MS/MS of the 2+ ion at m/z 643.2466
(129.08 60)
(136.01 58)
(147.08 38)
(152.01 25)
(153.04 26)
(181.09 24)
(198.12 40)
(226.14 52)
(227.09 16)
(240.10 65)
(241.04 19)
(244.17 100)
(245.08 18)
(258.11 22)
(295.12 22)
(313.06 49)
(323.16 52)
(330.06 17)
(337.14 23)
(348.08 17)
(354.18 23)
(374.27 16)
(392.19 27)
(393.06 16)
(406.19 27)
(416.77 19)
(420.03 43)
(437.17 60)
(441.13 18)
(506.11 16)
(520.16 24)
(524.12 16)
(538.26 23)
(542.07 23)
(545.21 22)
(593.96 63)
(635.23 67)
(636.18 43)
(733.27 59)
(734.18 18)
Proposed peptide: EQNT[Phospho]PPKS[Phospho]PQ, 99%
PTMs: phosphorylation on T4 and phosphorylation on S8
Calculated mass: 1284.4789 Da
Backbone bonds with an ion: 4 of 9
From protein: La-related protein 4B (Larp4b, Q6A0A2)
Location: 732-741
Measured neutral mass: 1284.479 Da
Order taken from the database: E1-Q2, N3-T4, P5-S8
What each peak is:
- 129.08: y_1-H2O
- 147.08: y_1
- 226.14: y_2-H2O
- 240.10: b_2-H2O
- 244.17: y_2
- 258.11: b_2
- 313.06: y_3-H3PO4
- 354.18: b_3-H2O
- 441.13: y_4-H3PO4
- 538.26: y_5-H3PO4
- 593.96: prec-H3PO4^2
- 733.27: y_6
- 734.18: y_6 iso1

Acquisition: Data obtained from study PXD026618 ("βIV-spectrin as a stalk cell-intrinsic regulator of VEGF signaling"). The sample was sourced from Mus musculus. The instrument in this experiment was Orbitrap Fusion Lumos. Low-resolution MS/MS; allow 0.5 m/z on fragment masses.